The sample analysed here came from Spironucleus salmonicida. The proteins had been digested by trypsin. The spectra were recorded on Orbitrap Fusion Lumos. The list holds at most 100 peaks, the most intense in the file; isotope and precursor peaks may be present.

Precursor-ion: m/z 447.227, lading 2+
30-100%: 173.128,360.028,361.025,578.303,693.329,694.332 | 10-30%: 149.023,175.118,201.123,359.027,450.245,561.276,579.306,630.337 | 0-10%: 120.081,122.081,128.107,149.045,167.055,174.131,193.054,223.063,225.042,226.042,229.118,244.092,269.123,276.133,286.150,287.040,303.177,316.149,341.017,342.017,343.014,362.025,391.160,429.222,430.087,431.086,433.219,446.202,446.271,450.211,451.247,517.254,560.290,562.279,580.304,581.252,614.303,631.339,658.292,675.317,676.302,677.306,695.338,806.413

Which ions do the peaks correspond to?
175.118  y1
303.177  y2
450.245  y3
578.303  y4
693.329  y5
806.413  y6
201.123  b2
316.149  b3
286.150  y2-17
433.219  y3-17
560.290  y4-18
561.276  y4-17
675.317  y5-18
676.302  y5-17
173.128  a2
229.118  LD internal
244.092  DQ internal
276.133  QF internal
391.160  DQF internal
120.081  imm(F)
174.131  a2 M+1
451.247  y3 M+1
562.279  y4-17 M+1
579.306  y4 M+1
580.304  y4 M+2
677.306  y5-17 M+1
694.332  y5 M+1
695.338  y5 M+2

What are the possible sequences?
SLDQFQR
Confidence: firm

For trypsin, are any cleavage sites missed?
No.

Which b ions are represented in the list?
b2 and b3.

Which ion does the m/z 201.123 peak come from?
You are looking at b2 at m/z 201.123, which corresponds to the first 2 residues (SL), charge 1+.

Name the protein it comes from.
Uncharacterized protein (SS50377_17546, V6LE53), residues 300 to 306.